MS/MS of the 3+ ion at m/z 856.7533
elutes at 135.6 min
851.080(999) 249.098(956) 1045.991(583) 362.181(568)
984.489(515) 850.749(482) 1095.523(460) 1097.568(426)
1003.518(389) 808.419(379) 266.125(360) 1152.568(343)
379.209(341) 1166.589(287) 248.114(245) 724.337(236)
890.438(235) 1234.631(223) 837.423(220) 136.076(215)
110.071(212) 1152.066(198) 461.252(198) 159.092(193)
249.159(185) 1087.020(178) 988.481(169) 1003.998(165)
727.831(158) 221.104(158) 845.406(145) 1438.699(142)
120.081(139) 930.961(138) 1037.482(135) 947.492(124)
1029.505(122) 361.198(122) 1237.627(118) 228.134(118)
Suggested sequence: QHIVN(+0.98)DMNPGNLHLFINAYNSR - 0.98
PTMs: deamidation on N5; Formula: C112H170N34O34S; Calculated monoisotopic mass: 2567.2339 Da; Precursor error: +1.6 ppm; Explained intensity: 79%; Bonds covered: 11 of 21
Assignments:
851.080(999)[parent-NH3+++] 249.098(956)[b2-NH3+] 1045.991(583)[y18++] 362.181(568)[b3-NH3+]
984.489(515)[y8+] 850.749(482)[parent-H2O+++] 1095.523(460)[y19++] 1097.568(426)[y9+]
1003.518(389)[unknown] 808.419(379)[y14++] 266.125(360)[b2+] 1152.568(343)[y20++ 13C]
379.209(341)[b3+] 1166.589(287)[unknown] 248.114(245)[b2-H2O+] 724.337(236)[y6+]
890.438(235)[unknown] 1234.631(223)[y10+] 837.423(220)[y7+] 136.076(215)[immonium Y]
110.071(212)[immonium H] 1152.066(198)[y20++] 461.252(198)[b4-NH3+] 159.092(193)[unknown]
249.159(185)[unknown] 1087.020(178)[unknown] 988.481(169)[y17++] 1003.998(165)[unknown]
727.831(158)[b13-NH3++] 221.104(158)[unknown] 845.406(145)[unknown] 1438.699(142)[unknown]
120.081(139)[immonium F] 930.961(138)[y16++] 1037.482(135)[y18-NH3++] 947.492(124)[unknown]
1029.505(122)[unknown] 361.198(122)[b3-H2O+] 1237.627(118)[unknown] 228.134(118)[NL internal]

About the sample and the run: Sample organism: Homo sapiens. Recorded for this sample: material: prostate tissue, FFPE radical prostatectomy; extract: whole cell protein extract, FASP digest; method: super-SILAC spike-in, SAX fractionation, Q Exactive. The digesting enzyme was trypsin. Ions fragmented via HCD.